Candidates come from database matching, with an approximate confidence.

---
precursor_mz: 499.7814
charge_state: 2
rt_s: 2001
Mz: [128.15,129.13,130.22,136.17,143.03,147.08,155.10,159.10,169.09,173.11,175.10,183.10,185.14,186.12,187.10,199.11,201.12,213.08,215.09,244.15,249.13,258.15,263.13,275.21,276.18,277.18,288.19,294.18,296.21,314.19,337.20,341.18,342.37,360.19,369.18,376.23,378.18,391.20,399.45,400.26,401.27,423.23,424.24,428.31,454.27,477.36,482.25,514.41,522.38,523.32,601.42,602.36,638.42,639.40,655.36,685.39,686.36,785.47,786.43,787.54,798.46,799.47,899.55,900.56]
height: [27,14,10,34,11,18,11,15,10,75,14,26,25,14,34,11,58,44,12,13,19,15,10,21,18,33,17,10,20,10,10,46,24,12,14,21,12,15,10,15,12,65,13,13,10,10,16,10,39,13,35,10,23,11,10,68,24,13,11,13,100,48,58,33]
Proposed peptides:
  VTLYVFEK, 0.99
Modifications: none
Chemical formula: C49H75N9O13
Theoretical neutral mass: 997.5484 Da
Explained intensity: 50%
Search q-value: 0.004
Protein: Myelin protein P0 (Mpz, P27573)
Position in protein: 142-149
Taxon: Mus musculus
Specificity: one end was not made by the enzyme
Explained peaks: 136.17 Imm-Y, 147.08 y1+, 173.11 a2+, 183.10 b2-H2O+, 201.12 b2+, 258.15 y2-H2O+, 276.18 y2+, 296.21 b3-H2O+, 314.19 b3+, 423.23 y3+, 424.24 y3+ isotope, 477.36 b4+, 522.38 y4+, 523.32 y4+ isotope, 685.39 y5+, 686.36 y5+ isotope, 798.46 y6+, 799.47 y6+ isotope, 899.55 y7+, 900.56 y7+ isotope

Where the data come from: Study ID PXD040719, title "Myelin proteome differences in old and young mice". organism=Mus musculus. Conditions of this sample: strain: C57BL/6J; material: sciatic nerve myelin fraction (pooled nerves); extract: myelin isolated by sucrose gradient ultracentrifugation. Cleaved with trypsin. Acquisition: HCD on Orbitrap Fusion Lumos. Fragment tolerance: 0.5 m/z.